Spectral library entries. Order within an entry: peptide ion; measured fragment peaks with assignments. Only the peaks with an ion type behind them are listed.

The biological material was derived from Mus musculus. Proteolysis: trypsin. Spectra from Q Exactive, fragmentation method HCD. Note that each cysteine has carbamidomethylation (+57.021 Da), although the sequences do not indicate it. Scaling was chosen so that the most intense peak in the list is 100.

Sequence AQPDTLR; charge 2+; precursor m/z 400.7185
601.332/100.0 [y5+]
200.104/56.8 [b2+]
183.077/49.1 [b2-NH3+]
301.169/40.4 [y5++]
70.066/38.6 [P immonium]
86.097/33.3 [L/I immonium]
175.119/26.4 [y1+]
389.252/25.6 [y3+]
504.280/9.0 [y4+]
84.045/7.8 [Q-NH3 immonium]
172.109/6.3 [a2+]
74.061/6.0 [T immonium]
101.071/5.7 [Q immonium]
112.087/5.4 [R-NH3 immonium]
88.040/4.6 [D immonium]
157.109/4.3 [y1-H2O+]
584.305/4.2 [y5-NH3+]
213.087/3.7 [internal-PD]
356.194/3.5 [y6-H2O++]
158.093/3.4 [y1-NH3+]
314.135/3.2 [internal-PDT]
712.360/3.0 [y6-NH3+]
288.203/2.4 [y2+]
185.093/2.4 [internal-PD-CO]
271.177/2.2 [y2-NH3+]
226.119/2.1 [internal-QP]
198.124/2.1 [internal-QP-CO]
583.322/2.0 [y5-H2O+]
Certainty: 98%

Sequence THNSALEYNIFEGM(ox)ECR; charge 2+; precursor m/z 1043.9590
239.114/100.0 [b2+]
1011.953/41.6 [parent-CH4SO++]
1848.793/35.0 [y15+]
1334.540/29.7 [y10+]
1035.446/24.9 [parent-NH3++]
511.226/23.9 [b5+]
916.421/22.5 [b8+]
1576.676/22.5 [y12+]
1171.490/22.2 [y9+]
624.310/20.7 [b6+]
1399.600/20.5 [y11-CH4SO+]
1512.674/20.4 [y12-CH4SO+]
353.158/20.0 [b3+]
753.356/19.2 [b7+]
944.356/18.2 [y7+]
440.188/17.7 [b4+]
493.216/16.9 [b5-H2O+]
1734.750/15.6 [y14+]
335.149/15.5 [y2+]
668.256/15.4 [y5+]
1030.457/14.9 [b9+]
1107.488/12.7 [y9-CH4SO+]
1583.711/10.9 [y13-CH4SO+]
1057.436/10.8 [y8+]
797.286/10.6 [y6+]
1648.720/10.4 [y13+ M+1]
211.120/9.3 [a2+]
1647.713/8.5 [y13+]
175.119/8.1 [y1+]
464.198/7.3 [y3+]
422.176/7.3 [b4-H2O+]
606.302/6.8 [b6-H2O+]
Certainty: 99%